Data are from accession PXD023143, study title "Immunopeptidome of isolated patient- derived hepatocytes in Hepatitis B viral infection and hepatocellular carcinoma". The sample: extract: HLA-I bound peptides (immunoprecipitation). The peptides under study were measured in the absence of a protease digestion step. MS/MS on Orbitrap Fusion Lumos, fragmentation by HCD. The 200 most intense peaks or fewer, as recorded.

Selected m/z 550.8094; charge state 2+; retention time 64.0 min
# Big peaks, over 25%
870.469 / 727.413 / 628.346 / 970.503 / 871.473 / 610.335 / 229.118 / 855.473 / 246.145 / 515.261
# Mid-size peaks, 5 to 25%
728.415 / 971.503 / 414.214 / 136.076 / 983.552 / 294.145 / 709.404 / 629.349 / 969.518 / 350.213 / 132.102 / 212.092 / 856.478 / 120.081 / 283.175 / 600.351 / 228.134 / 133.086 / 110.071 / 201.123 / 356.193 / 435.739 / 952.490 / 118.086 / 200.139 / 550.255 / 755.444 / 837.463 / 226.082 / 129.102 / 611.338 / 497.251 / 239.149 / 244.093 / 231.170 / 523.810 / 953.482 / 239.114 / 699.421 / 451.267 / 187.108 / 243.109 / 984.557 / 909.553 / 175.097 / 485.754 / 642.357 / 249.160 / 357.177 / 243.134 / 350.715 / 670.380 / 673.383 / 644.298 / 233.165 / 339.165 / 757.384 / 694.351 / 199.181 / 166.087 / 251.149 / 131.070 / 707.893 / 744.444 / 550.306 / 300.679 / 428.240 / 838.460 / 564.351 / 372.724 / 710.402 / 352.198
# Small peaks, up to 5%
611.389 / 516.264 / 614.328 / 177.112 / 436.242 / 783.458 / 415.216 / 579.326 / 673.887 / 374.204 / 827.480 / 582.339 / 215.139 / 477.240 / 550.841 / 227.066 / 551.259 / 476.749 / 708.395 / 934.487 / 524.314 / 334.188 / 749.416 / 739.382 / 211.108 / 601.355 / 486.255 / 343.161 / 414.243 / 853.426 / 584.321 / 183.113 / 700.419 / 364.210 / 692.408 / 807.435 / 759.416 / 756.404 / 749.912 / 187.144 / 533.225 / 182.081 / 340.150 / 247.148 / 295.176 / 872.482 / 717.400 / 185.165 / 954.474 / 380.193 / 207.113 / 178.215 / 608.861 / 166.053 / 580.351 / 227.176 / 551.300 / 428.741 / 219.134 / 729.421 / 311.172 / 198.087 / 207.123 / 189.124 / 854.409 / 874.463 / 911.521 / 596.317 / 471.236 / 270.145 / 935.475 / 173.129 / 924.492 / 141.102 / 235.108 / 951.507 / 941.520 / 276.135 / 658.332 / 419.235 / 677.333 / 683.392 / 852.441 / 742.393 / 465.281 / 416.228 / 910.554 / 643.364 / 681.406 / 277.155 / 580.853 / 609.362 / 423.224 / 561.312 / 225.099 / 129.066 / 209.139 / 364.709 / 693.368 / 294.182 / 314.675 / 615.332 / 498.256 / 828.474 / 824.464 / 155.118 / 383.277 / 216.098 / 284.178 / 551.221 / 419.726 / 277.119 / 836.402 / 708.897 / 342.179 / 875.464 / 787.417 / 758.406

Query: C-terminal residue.
Leucine or isoleucine, i.e. L/I.

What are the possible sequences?
YLHTLVQNL
Est. probability: 99%
Lower-ranked matches: n/a

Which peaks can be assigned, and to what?
* 110.071 = H immonium
* 132.102 = y1
* 136.076 = Y immonium
* 187.144 = int TL-CO
* 215.139 = int TL
* 228.134 = y2-H2O
* 229.118 = y2-NH3
* 239.114 = int HT
* 243.109 = int QN
* 246.145 = y2
* 247.148 = y2 iso1
* 249.160 = a2
* 251.149 = int LH
* 277.155 = b2
* 314.675 = b5(2+)
* 334.188 = int LHT-H2O
* 342.179 = int VQN
* 352.198 = int LHT
* 356.193 = y3-H2O
* 357.177 = y3-NH3
* 364.210 = b6(2+)
* 364.709 = b6(2+) iso1
* 374.204 = y3
* 414.214 = b3
* 415.216 = b3 iso1
* 419.235 = b7-H2O(2+)
* 419.726 = b7-NH3(2+)
* 428.240 = b7(2+)
* 428.741 = b7(2+) iso1
* 451.267 = int HTLV
* 465.281 = int LHTL
* 476.749 = b8-NH3(2+)
* 497.251 = b4-H2O
* 498.256 = b4-H2O iso1
* 515.261 = b4
* 516.264 = b4 iso1
* 600.351 = a5
* 601.355 = a5 iso1
* 610.335 = b5-H2O
* 611.338 = b5-H2O iso1
* 628.346 = b5
* 629.349 = b5 iso1
* 670.380 = y6-NH3
* 699.421 = a6
* 700.419 = a6 iso1
* 709.404 = b6-H2O
* 710.402 = b6-H2O iso1
* 727.413 = b6
* 728.415 = b6 iso1
* 729.421 = b6 iso2
* 807.435 = y7-NH3
* 824.464 = y7
* 827.480 = a7
* 837.463 = b7-H2O
* 838.460 = b7-H2O iso1
* 855.473 = b7
* 856.478 = b7 iso1
* 941.520 = a8
* 951.507 = b8-H2O
* 952.490 = b8-NH3
* 969.518 = b8
Likely also present: LIRDGSIDLV (2+), giving y1 118.086, b2 227.176, y2 231.170, b3 383.277, b6 642.357, b7 755.444, b8 870.469, y8 874.463, b9 983.552